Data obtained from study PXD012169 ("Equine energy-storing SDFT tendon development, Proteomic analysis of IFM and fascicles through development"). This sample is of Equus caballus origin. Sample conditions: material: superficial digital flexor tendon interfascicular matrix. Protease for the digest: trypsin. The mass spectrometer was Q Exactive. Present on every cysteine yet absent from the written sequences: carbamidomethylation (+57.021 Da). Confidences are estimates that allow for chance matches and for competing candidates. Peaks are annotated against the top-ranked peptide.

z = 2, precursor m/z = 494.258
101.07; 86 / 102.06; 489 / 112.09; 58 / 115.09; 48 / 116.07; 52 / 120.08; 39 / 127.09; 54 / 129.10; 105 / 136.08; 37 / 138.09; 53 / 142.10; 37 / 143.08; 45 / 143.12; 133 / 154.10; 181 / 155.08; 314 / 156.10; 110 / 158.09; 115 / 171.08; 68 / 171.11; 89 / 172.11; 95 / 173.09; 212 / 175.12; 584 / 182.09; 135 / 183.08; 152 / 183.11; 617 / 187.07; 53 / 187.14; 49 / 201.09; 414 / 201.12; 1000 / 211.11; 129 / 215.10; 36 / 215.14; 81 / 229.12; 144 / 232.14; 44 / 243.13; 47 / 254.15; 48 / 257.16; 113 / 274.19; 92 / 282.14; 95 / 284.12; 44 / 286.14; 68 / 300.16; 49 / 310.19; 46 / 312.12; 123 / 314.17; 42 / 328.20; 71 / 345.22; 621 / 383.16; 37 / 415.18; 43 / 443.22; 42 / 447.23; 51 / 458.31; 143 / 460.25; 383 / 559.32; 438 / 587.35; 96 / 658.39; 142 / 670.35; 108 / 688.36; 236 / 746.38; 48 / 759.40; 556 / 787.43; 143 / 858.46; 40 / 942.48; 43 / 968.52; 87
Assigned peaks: 102.06 a(1), 112.09 immonium R-NH3, 143.12 internal VA-CO, 158.09 y(1)-NH3, 171.11 internal VA, 173.09 internal AE-CO, 175.12 y(1), 183.08 internal AE-H2O, 187.07 internal DA, 201.09 internal AE, 201.12 a(2), 211.11 b(2)-H2O, 215.10 internal VD, 229.12 b(2), 257.16 y(2)-NH3, 274.19 y(2), 282.14 b(3)-H2O, 286.14 internal VDA, 300.16 b(3), 328.20 y(3)-NH3, 345.22 y(3), 415.18 internal AEVD, 443.22 y(4)-NH3, 460.25 y(4), 559.32 y(5), 670.35 y(6)-H2O, 688.36 y(6), 759.40 y(7), 858.46 y(8)
ID: EVAEVDAVR
P(correct): 0.99
PTMs: none
Calculated mass: 986.5033 Da
Explained intensity: 66%
Bond coverage: 8 of 8
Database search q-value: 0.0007
From protein: Plectin (PLEC, A0A9L0RSR0)
Organism: Equus caballus
Order taken from the database: none